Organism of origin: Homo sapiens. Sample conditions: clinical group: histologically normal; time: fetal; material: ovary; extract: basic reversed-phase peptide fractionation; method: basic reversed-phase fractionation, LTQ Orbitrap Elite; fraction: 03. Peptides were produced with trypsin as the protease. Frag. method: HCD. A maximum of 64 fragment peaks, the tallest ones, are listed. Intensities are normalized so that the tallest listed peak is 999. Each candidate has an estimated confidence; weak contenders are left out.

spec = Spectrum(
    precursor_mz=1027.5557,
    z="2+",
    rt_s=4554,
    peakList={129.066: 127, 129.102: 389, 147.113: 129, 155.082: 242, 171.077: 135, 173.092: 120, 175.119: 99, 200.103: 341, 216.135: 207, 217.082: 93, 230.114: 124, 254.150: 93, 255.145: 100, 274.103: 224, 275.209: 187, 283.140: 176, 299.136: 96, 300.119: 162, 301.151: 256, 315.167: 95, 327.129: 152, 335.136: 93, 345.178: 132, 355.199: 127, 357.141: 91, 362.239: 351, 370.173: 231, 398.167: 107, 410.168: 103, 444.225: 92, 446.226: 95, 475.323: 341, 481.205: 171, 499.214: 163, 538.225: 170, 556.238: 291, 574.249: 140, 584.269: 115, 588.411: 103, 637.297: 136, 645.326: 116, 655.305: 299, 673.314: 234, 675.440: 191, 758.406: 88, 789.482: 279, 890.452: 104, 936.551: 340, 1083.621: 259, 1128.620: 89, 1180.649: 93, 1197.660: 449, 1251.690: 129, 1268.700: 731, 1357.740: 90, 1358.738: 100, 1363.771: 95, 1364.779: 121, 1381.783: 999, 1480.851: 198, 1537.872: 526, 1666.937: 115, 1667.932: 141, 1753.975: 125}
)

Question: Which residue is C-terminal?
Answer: K, lysine.

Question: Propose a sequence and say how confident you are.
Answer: AGATSEGVLANFFNSLLSKK (90%)

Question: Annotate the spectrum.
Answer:
mz,ion
147.113,y1+
275.209,y2+
362.239,y3+
475.323,y4+
588.411,y5+
675.440,y6+
789.482,y7+
936.551,y8+
1083.621,y9+
1197.660,y10+
1268.700,y11+
1381.783,y12+
1480.851,y13+
1537.872,y14+
129.066,b2+
200.103,b3+
301.151,b4+
574.249,b7+
673.314,b8+
129.102,y1-H2O+
1363.771,y12-H2O+
283.140,b4-H2O+
370.173,b5-H2O+
499.214,b6-H2O+
556.238,b7-H2O+
655.305,b8-H2O+
155.082,AT-H2O internal
173.092,AT internal
216.135,SK internal
217.082,SE internal
230.114,GAT internal
274.103,SEG internal
315.167,NSL internal
1364.779,y12-H2O+ iso1

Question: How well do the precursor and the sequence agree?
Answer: Theoretical m/z = 1027.5495, thus error = +6.1 ppm.

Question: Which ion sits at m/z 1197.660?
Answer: The annotation at m/z 1197.660 is y10+, which stands for the last 10 residues (NFFNSLLSKK), charge 1+.

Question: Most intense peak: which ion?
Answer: That's y12+ at m/z 1381.783, in other words the last 12 residues (LANFFNSLLSKK), charge 1+.

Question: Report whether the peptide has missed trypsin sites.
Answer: 1 missed: after K19.